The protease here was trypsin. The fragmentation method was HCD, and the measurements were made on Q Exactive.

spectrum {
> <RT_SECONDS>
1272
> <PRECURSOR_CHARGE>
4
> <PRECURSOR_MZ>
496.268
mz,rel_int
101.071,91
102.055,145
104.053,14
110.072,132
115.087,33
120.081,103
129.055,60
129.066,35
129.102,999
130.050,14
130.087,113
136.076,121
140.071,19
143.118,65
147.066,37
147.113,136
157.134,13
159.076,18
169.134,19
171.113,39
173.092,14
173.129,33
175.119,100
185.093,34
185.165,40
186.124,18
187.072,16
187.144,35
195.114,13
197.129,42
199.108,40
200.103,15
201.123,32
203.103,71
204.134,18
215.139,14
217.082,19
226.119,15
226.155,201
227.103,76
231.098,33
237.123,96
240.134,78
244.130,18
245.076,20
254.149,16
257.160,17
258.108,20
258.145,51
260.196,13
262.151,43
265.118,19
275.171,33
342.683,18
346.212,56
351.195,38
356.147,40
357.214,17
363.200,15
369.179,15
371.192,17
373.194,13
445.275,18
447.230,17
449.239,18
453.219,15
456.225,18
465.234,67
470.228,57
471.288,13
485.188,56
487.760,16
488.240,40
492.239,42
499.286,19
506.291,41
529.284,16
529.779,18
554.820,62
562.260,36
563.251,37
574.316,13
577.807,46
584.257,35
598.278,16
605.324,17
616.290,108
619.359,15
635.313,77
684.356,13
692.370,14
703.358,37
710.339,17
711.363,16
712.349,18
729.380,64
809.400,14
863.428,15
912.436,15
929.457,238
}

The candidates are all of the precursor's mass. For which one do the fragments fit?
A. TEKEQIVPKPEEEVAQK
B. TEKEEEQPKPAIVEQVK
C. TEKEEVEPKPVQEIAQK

Answer: A

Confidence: 99%
Matched peaks:
imm(Q) 101.071
imm(E) 102.055
y1-H2O+ 129.102
y1-NH3+ 130.087
y1+ 147.113
a2+ 203.103
b2+ 231.098
y2-H2O+ 257.160
y2-NH3+ 258.145
y2+ 275.171
y3+ 346.212
internal-PEE 356.147
internal-EQI 371.192
y4+ 445.275
y8-H2O++ 456.225
y8++ 465.234
b4-H2O+ 470.228
internal-PEEE 485.188
b4+ 488.240
internal-KEQI 499.286
y9++ 529.284
y5+ 574.316
y10++ 577.807
internal-PEEEV 584.257
b5-H2O+ 598.278
b5+ 616.290
y6+ 703.358
internal-PKPEEE 710.339
b6-H2O+ 711.363
b6-NH3+ 712.349
b6+ 729.380
y8-NH3+ 912.436
y8+ 929.457